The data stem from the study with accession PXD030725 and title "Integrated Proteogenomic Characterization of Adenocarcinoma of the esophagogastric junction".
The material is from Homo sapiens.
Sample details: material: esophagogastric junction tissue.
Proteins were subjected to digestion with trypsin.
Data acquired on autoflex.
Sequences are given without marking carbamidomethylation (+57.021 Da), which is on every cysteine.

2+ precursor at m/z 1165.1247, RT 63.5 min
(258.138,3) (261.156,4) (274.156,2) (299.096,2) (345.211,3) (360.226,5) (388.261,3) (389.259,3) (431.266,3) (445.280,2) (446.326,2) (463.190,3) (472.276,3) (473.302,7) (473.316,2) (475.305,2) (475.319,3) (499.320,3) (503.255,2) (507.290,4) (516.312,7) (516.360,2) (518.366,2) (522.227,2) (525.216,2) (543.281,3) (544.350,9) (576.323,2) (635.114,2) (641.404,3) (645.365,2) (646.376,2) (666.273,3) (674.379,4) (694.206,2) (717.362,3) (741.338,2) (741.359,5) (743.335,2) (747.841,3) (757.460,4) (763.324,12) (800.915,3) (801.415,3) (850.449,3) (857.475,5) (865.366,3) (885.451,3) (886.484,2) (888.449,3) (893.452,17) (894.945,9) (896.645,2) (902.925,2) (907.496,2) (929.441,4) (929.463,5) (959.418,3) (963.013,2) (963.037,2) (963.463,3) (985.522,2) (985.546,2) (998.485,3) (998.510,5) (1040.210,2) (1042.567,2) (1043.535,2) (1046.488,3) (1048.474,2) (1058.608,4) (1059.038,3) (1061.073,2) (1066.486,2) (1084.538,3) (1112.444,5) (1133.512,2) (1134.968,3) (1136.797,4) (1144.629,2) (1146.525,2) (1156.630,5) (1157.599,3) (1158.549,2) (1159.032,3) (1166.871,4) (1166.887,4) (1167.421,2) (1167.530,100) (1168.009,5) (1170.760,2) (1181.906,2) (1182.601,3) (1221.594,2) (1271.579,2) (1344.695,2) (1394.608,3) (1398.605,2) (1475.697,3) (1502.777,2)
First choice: IVFIAPTDQGTQTEALQQLQK
Assignment confidence: 0.99
Molecular formula: C103H169N27O34; Monoisotopic mass: 2328.2325 Da; Precursor error: +1.0 ppm; Cleavages seen: 11 of 20; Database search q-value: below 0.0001; Source protein: 55 kDa erythrocyte membrane protein (MPP1, Q00013); Residues: 397-417; Species: Homo sapiens; Specificity: one end was not made by the enzyme; Order not shown by the fragments: I1-V2, T7-D8, T11-A15, L16-Q17, L19-K21
Labelled peaks: 360.226 is b3, 388.261 is y3, 473.316 is b4, 516.312 is y4, 544.350 is b5, 641.404 is b6, 757.460 is y6, 857.475 is b8, 893.452 is y16²⁺, 985.522 is y18²⁺, 985.546 is b9, 1042.567 is b10, 1059.038 is y19²⁺, 1156.630 is parent-NH3²⁺, 1344.695 is y12